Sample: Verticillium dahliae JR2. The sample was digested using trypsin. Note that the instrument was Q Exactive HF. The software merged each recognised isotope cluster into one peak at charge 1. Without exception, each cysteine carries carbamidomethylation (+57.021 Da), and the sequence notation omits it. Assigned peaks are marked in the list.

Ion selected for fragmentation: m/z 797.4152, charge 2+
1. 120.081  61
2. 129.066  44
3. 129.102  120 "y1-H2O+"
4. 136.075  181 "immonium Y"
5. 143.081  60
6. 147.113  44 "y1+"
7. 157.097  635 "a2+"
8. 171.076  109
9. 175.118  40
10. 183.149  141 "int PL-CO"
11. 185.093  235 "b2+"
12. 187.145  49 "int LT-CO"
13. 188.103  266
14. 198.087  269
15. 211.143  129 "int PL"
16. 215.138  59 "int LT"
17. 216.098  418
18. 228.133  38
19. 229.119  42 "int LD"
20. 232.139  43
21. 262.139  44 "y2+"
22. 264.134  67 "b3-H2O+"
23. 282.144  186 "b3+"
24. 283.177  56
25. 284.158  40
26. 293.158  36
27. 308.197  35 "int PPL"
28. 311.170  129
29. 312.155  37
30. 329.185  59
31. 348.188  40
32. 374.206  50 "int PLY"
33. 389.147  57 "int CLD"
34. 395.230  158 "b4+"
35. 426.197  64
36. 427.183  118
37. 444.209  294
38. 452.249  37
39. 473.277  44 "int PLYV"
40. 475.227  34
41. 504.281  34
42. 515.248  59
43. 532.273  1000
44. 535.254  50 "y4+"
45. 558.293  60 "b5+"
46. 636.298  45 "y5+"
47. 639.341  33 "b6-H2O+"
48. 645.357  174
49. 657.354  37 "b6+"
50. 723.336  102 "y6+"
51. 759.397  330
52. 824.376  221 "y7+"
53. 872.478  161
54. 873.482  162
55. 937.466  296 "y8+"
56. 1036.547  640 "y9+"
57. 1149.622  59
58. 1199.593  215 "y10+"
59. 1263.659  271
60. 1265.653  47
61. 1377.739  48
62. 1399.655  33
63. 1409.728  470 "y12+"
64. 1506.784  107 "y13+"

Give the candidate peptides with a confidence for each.
SPPLYVLTSTCLDK
Probability correct: 0.99

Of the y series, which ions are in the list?
y1, y2, y4, y5, y6, y7, y8, y9, y10, y12 and y13.

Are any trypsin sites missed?
Zero missed sites.

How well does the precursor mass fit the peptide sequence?
Against the calculated m/z of 797.4133, the error is +2.4 ppm.

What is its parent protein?
Eukaryotic translation initiation factor 2 subunit alpha (BJF96_g7903, A0A2J8BVP1), residues 227 to 240.